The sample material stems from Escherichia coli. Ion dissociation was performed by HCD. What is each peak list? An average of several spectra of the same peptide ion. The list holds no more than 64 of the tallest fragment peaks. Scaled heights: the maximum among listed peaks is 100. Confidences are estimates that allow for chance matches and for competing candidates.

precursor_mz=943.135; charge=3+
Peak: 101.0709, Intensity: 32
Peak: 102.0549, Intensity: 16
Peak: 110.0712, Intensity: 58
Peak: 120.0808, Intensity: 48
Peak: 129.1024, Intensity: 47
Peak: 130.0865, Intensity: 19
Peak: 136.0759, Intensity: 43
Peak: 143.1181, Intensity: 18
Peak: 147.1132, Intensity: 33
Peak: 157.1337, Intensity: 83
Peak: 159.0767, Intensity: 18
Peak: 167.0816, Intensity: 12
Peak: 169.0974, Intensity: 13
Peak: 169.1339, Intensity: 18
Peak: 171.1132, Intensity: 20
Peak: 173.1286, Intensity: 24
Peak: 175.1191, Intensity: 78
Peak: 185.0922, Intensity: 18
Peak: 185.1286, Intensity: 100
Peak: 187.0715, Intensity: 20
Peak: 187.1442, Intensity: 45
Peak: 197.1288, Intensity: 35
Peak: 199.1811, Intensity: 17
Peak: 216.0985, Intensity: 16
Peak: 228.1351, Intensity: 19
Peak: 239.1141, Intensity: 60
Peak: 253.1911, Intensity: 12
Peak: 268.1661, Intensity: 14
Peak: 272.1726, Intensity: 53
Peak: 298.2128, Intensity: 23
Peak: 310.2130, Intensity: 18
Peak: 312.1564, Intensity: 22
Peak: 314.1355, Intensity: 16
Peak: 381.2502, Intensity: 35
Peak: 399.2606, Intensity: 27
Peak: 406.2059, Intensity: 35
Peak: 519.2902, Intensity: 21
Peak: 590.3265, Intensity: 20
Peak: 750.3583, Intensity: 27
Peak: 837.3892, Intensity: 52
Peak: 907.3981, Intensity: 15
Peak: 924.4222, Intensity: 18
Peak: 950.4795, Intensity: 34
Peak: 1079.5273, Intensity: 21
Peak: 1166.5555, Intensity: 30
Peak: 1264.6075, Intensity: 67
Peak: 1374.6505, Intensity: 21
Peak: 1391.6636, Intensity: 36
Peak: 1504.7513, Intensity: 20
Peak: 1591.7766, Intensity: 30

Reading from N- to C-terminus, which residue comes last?
Arginine, written R.

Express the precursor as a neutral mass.
Take the m/z, subtract 1.00728, multiply what remains by 3, and you get 2826.383 Da.

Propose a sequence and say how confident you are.
ALITLESQENHSIQPSELSC(cam)ALGSSR [near certain]

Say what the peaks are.
101.0709 imm Q
102.0549 imm E
110.0712 imm H
143.1181 internal LG-28
157.1337 a2
167.0816 internal PS-18
171.1132 internal LG
175.1191 y1
185.0922 internal PS
185.1286 b2
216.0985 internal SQ
298.2128 b3
314.1355 internal PSE
381.2502 b4-18
399.2606 b4
406.2059 y4
519.2902 y5
590.3265 y6
750.3583 y7
837.3892 y8
950.4795 y9
1079.5273 y10
1166.5555 y11
1374.6505 y13-17
1391.6636 y13
1504.7513 y14
1591.7766 y15

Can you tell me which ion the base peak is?
m/z 185.1286 is labelled b2, which refers to the first 2 residues (AL), charge 1+.